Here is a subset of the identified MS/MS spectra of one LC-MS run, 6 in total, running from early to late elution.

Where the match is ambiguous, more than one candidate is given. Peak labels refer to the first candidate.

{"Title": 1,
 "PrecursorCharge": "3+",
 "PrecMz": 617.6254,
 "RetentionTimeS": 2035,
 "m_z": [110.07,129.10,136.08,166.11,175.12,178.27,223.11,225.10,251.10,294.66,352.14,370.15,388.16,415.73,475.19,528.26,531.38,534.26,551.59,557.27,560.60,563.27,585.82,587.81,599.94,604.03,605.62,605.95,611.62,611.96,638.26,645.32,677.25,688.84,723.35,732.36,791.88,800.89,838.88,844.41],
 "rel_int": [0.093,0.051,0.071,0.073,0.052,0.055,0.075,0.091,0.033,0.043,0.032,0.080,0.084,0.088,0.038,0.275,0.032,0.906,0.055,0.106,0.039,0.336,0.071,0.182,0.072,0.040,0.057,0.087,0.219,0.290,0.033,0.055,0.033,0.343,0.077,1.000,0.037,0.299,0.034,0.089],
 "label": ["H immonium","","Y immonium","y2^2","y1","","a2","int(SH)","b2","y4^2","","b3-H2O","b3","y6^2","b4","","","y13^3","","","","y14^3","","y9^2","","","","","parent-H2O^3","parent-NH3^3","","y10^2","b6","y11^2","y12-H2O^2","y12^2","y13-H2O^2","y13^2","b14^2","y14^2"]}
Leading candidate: YSHSSDSKELEQERR
Match confidence: 0.99
Lower-ranked matches: nothing close
Molecular formula: C75H119N25O30
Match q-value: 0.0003
Source protein: Serine/threonine-protein kinase KSP1 (KSP1, P38691)

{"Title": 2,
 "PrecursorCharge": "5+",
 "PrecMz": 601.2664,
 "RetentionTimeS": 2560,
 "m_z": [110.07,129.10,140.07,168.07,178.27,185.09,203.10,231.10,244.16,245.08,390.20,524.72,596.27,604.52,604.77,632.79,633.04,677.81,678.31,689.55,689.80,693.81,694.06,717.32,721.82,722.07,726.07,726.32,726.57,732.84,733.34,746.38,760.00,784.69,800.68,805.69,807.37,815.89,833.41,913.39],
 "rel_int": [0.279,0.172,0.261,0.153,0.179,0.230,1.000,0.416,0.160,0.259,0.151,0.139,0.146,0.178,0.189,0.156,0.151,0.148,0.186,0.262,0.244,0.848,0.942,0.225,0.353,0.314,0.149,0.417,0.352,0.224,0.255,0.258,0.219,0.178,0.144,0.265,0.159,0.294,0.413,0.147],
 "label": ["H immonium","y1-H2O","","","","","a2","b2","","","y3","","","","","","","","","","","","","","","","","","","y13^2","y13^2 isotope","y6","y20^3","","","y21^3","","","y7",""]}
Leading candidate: TEDEIHEDTAHLM(+15.99)TTSNNNSNNKNEK
Match confidence: 0.90
Lower-ranked matches: nothing close
Molecular formula: C118H188N38O52S
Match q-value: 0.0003
Source protein: Shugoshin (SGO1, Q08490)

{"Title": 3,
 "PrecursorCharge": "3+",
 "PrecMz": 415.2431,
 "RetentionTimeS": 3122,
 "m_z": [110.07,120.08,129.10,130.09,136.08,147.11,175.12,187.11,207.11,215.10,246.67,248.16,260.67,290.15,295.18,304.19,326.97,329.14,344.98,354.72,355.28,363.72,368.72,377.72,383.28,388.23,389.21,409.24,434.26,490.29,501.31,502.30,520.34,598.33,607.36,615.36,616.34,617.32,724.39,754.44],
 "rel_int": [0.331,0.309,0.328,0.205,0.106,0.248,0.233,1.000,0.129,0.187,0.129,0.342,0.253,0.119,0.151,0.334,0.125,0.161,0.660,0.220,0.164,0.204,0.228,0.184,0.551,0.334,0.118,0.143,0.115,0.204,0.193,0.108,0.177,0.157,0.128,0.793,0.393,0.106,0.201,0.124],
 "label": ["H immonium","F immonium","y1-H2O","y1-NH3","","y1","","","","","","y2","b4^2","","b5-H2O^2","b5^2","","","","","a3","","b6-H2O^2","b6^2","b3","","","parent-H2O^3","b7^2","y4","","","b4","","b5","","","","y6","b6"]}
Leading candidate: RILHSFLETK
Match confidence: 0.99
Lower-ranked matches: nothing close
Molecular formula: C57H94N16O15
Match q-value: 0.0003
Source protein: Regulatory protein ADR1 (ADR1, P07248)

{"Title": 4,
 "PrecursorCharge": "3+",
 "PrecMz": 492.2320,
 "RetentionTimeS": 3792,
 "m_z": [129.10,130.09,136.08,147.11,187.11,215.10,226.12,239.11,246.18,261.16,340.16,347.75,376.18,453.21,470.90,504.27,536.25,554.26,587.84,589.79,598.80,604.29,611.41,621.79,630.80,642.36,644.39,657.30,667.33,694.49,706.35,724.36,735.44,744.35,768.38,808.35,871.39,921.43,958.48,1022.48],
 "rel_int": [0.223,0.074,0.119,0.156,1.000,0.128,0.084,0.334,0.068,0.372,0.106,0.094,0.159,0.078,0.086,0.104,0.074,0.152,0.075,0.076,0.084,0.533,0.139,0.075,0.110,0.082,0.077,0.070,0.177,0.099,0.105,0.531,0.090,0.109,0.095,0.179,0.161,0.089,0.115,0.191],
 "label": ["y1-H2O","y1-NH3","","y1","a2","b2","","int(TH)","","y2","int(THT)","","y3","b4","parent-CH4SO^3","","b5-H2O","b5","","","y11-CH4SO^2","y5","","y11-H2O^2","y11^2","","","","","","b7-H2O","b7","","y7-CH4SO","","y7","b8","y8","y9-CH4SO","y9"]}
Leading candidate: DVTHTLGM(+15.99)LDDNK
Match confidence: 0.99
Lower-ranked matches: nothing close
Molecular formula: C60H99N17O24S
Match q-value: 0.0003
Source protein: Structural maintenance of chromosomes protein 4 (SMC4, Q12267)

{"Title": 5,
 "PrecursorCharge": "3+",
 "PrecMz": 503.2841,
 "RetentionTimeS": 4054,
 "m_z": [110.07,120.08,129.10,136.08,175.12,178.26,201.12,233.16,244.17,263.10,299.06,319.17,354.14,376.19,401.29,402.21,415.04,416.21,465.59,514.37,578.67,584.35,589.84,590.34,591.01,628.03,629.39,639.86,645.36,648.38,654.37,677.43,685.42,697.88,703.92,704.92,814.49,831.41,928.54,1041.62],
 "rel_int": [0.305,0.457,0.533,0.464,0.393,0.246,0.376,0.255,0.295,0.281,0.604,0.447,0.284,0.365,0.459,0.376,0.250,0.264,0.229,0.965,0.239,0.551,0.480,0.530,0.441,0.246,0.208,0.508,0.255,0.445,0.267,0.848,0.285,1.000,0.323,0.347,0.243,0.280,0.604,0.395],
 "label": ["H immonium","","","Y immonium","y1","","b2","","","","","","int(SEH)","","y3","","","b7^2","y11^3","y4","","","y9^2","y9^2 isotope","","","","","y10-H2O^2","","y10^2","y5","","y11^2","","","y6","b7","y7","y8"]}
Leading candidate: LSEHLNHYILLR
Match confidence: 0.99
Lower-ranked matches: nothing close
Molecular formula: C69H110N20O18
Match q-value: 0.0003
Source protein: Condensin complex subunit 3 (YCG1, Q06680)

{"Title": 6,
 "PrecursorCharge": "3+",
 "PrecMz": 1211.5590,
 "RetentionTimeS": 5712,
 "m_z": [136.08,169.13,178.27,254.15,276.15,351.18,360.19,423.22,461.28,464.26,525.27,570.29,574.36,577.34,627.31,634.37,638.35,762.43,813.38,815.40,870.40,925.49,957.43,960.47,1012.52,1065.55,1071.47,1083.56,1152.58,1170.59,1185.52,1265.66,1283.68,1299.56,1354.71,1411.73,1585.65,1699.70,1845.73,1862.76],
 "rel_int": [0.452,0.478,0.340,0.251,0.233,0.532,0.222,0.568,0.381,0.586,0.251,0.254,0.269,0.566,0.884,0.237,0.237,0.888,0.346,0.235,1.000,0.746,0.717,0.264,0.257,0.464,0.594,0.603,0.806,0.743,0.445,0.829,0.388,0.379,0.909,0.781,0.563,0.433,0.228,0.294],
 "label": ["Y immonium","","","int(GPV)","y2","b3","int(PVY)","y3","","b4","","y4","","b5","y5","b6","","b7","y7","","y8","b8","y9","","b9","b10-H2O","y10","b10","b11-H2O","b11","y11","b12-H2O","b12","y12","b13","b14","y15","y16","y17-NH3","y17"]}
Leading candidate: VNHLLGQYSASIAGPVYYNGNDNNNSGGEGFFEK
Match confidence: 0.99
Lower-ranked matches: nothing close
Molecular formula: C160H230N44O54
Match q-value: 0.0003
Source protein: mRNA-binding protein PUF3 (PUF3, Q07807)

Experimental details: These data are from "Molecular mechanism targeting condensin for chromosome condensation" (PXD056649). This one is from Saccharomyces cerevisiae. The sample: material: recombinant full-length Sgo1 with condensin holo-complex; treatment: BS3 crosslinking; extract: gel band, GluC then trypsin digest. Enzyme used for proteolysis: trypsin. The mass spectrometer used for acquisition was Orbitrap Fusion Lumos.